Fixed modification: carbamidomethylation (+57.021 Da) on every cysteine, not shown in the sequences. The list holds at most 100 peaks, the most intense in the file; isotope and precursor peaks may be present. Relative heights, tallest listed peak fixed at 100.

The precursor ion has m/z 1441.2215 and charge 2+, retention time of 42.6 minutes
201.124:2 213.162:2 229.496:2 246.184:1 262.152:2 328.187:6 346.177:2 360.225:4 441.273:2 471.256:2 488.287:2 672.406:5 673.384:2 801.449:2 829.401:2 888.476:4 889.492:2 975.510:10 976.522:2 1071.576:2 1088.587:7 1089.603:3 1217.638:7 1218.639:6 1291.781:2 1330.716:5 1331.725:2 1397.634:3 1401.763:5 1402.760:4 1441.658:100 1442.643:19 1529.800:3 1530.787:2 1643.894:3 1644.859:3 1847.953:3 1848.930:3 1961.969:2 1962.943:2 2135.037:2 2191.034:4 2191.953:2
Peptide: IVDISYGGDNGFNQAIELSSEALQNVK
Confidence: 99%
Alternatives: none
Mods: none; Precursor error: +5.0 ppm; Explained intensity: 39%; Observed mass: 2880.428 Da; Order not shown by the fragments: I1-V2, S5-Y6, G7-D9, G11-F12, A22-L23, V26-K27
Interpreted peaks:
975.51	y9
1217.64	y11
1088.59	y10
328.19	b3
1218.64	y11+i
1330.72	y12
1401.76	y13
672.41	y6
1402.76	y13+i
360.23	y3
2191.03	y21
888.48	y8
1529.80	y14
1643.89	y15
1847.95	y17
976.52	y9+i
201.12	internal-IS
488.29	y4
1331.73	y12+i
1961.97	y18
471.26	y4-NH3
441.27	b4
1071.58	y10-NH3
801.45	y7
213.16	b2
246.18	y2

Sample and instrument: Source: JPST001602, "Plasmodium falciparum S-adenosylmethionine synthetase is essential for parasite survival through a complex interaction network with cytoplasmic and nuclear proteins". Recorded for this sample: organism: Plasmodium falciparum; strain: NF54; extract: streptavidin pull-down of biotinylated proteins; method: nanoLC-MS/MS Orbitrap Exploris 480 DDA positive mode. Cleaved with trypsin. Frag. method: HCD.